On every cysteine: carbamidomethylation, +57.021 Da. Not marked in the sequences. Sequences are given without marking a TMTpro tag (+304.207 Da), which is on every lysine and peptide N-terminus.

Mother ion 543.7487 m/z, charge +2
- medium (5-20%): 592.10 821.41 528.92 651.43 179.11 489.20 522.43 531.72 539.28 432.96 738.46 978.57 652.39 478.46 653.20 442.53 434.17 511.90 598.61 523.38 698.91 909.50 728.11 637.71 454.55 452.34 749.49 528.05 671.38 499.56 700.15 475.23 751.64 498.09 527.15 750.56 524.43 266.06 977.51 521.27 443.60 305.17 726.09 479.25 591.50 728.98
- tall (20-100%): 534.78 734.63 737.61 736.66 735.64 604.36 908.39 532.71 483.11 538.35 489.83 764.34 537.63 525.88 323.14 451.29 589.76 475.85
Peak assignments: y1+ +C 179.11 | y2+ +S 266.06 | y3+ +G 323.14 | y4+ +C 483.11 | y6+ +GI 653.20 | b3+ +EGI 604.36 | b4+ +C 764.34 | b5+ +G 821.41 | b6+ +S 908.39 | y3-H2O+ 305.17 | precursor-H2O++ 534.78 | b6+ 13C 909.50
Possible peptides:
#1 EGICGSC, 0.95
Modifications: only the fixed ones
Molecular formula: C36[13C]7H72N10[15N]2O16S2
Calculated mass: 1085.4806 Da
Intensity explained: 28%
Bonds covered: 5 of 6
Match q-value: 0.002
Observed mass: 1085.483 Da
Peptide ends: one end was not made by the enzyme
Order not shown by the fragments: G2-I3

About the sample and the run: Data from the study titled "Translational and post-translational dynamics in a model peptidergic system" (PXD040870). The sample material stems from Rattus norvegicus. Sample details: strain: Sprague Dawley; material: supraoptic nucleus (neuronal cell bodies); group: treatments mixed within TMT plex: control and 48 h water deprivation; fraction: 13. Cleavage enzyme: trypsin. Mass spectrometer Orbitrap Fusion Lumos, fragmentation CID. Low-resolution MS/MS; allow 0.5 m/z on fragment masses.